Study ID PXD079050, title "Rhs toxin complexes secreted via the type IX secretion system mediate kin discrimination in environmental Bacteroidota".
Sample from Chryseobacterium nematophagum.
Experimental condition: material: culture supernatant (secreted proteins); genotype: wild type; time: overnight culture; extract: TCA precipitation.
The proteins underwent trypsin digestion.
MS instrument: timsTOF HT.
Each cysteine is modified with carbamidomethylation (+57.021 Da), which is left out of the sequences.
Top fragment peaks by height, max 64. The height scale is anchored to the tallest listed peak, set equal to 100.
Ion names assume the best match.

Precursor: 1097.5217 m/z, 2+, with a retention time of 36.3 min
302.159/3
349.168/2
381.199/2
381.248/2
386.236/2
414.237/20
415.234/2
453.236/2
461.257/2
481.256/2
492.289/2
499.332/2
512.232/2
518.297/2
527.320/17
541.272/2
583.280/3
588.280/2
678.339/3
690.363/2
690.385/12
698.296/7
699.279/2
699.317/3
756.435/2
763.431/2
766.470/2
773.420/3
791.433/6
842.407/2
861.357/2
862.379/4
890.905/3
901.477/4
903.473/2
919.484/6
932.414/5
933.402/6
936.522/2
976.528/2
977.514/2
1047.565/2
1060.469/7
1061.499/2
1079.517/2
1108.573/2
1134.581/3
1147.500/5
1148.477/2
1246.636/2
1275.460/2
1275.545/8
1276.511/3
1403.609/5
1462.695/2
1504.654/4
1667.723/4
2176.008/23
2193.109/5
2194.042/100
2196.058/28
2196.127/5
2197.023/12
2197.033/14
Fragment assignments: {"349.168": "y3 +DSK", "512.232": "y4 +Y", "583.280": "y5 +A", "698.296": "y6 +D", "861.357": "y7 +Y", "932.414": "y8 +A", "1060.469": "y9 +Q", "1147.500": "y10 +S", "1275.545": "y12 +GA", "1403.609": "y13 +Q", "1504.654": "y14 +T", "1667.723": "y15 +Y", "890.905": "y16++ +I", "414.237": "b4", "527.320": "b5 +I", "690.385": "b6 +Y", "791.433": "b7 +T", "919.484": "b8 +Q", "976.528": "b9 +G", "1047.565": "b10 +A", "1134.581": "b11 +S", "773.420": "b7-H2O", "901.477": "b8-H2O", "763.431": "a7", "2194.042": "parent"}
Suggested sequence: TQAIIYTQGASQAYDAYDSK [99%]
Modified residues: none; Formula: C96H144N24O35; Calculated mass: 2193.0226 Da; Precursor error: +2.8 ppm; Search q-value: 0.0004; Measured neutral mass: 2193.029 Da; Termini: one end was not made by the enzyme; Order not fixed by the main ion series: T1-I4, D18-K20